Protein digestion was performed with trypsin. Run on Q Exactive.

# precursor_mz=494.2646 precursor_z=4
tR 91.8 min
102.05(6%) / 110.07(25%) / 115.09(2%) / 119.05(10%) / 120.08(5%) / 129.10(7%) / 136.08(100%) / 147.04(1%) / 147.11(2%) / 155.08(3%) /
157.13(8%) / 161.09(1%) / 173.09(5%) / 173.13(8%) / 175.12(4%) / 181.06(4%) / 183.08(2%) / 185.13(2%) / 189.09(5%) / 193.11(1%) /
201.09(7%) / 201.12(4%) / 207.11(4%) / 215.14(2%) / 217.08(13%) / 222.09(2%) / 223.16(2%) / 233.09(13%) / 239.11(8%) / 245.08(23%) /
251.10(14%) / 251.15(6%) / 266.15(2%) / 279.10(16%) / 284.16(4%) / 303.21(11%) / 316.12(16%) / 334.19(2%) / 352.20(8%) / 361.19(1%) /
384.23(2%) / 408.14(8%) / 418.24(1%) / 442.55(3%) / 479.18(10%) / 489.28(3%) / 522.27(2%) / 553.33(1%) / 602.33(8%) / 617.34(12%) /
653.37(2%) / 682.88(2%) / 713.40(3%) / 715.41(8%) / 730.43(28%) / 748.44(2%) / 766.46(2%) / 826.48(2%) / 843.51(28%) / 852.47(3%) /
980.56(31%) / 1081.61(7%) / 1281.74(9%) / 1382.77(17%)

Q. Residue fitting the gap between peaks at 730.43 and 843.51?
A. With a residue mass of 113.08, leucine or isoleucine (L/I) matches the gap of 113.08.

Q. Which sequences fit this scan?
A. YDEAITSLTHLLQADRK
How sure: near certain, 99%

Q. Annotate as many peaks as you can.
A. 102.05 = immonium E, 110.07 = immonium H, 129.10 = y(1)-H2O, 136.08 = immonium Y, 147.11 = y(1), 157.13 = internal AI-CO, 161.09 = internal TS-CO, 173.09 = internal EA-CO, 173.13 = internal SL-CO, 183.08 = internal EA-H2O, 185.13 = internal AI, 189.09 = internal TS, 201.09 = internal EA, 201.12 = internal SL, 215.14 = internal IT, 217.08 = internal DE-CO, 223.16 = internal HL-CO, 239.11 = internal TH, 245.08 = internal DE, 251.10 = a(2), 251.15 = internal HL, 279.10 = b(2), 303.21 = y(2), 316.12 = internal DEA, 334.19 = internal LTH-H2O, 352.20 = internal LTH, 408.14 = b(3), 418.24 = y(3), 479.18 = b(4), 489.28 = y(4), 617.34 = y(5), 682.88 = y(12)-H2O²⁺, 713.40 = y(6)-NH3, 730.43 = y(6), 748.44 = y(13)²⁺, 826.48 = y(7)-NH3, 843.51 = y(7), 980.56 = y(8), 1081.61 = y(9), 1281.74 = y(11), 1382.77 = y(12)